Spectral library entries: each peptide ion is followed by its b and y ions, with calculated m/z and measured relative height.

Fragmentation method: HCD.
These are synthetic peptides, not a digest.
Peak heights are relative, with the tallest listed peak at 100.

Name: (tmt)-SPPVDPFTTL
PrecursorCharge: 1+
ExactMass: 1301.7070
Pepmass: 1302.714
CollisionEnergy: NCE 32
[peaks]
317.202/21 = b1
414.255/2 = b2
578.318/6 = y5
610.376/10 = b4
693.345/2 = y6
725.403/100 = b5
889.467/2 = y8
969.524/3 = b7
986.519/36 = y9
1070.572/2 = b8
1171.620/1 = b9
END

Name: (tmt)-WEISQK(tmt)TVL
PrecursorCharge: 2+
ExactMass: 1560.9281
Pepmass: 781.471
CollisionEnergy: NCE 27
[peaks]
416.250/16 = b1
545.292/17 = b2
615.866/23 = b6++
658.376/12 = b3
666.390/31 = b7++
689.476/4 = y4
715.924/100 = b8++
745.408/4 = b4
817.534/3 = y5
873.467/4 = b5
904.567/12 = y6
1017.651/8 = y7
1146.693/8 = y8
END

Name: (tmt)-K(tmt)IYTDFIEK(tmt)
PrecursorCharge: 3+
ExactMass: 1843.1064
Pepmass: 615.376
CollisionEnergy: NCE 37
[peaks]
294.218/32 = b1++
350.760/14 = b2++
376.276/30 = y1
432.291/16 = b3++
482.815/7 = b4++
505.318/34 = y2
540.329/100 = b5++
587.428/19 = b1
613.863/7 = b6++
618.402/12 = y3
END

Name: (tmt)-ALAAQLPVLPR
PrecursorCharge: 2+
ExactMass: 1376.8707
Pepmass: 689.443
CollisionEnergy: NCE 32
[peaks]
175.119/17 = y1
272.172/45 = y2
301.207/92 = b1
385.256/12 = y3
414.291/67 = b2
484.324/5 = y4
485.328/53 = b3
556.366/34 = b4
581.377/54 = y5
684.424/81 = b5
694.461/19 = y6
797.508/100 = b6
822.520/20 = y7
893.557/38 = y8
894.561/14 = b7
964.594/53 = y9
993.629/25 = b8
1077.678/47 = y10
1106.714/20 = b9
END

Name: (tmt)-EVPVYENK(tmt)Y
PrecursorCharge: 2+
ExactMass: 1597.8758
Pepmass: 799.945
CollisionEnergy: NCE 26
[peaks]
359.213/50 = b1
458.281/89 = b2
539.339/5 = y2
555.334/3 = b3
571.308/5 = y7++
620.842/3 = y8++
653.382/14 = y3
654.402/15 = b4
709.408/24 = b8++
782.425/11 = y4
817.466/7 = b5
945.488/18 = y5
946.508/18 = b6
1044.556/4 = y6
1141.609/100 = y7
1240.677/16 = y8
END

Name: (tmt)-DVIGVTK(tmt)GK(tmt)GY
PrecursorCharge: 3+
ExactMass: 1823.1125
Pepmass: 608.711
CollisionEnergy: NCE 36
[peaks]
182.081/8 = y1
345.197/97 = b1
444.266/75 = b2
505.824/14 = y5++
556.347/41 = y6++
557.350/73 = b3
586.376/24 = b7++
596.361/13 = y3
605.882/16 = y7++
614.371/54 = b4
614.887/7 = b8++
634.392/100 = y8++
653.382/58 = y4
690.934/74 = y9++
713.440/43 = b5
740.469/89 = y10++
814.487/15 = b6
1010.640/9 = y5
1111.688/37 = y6
1267.777/19 = y8
END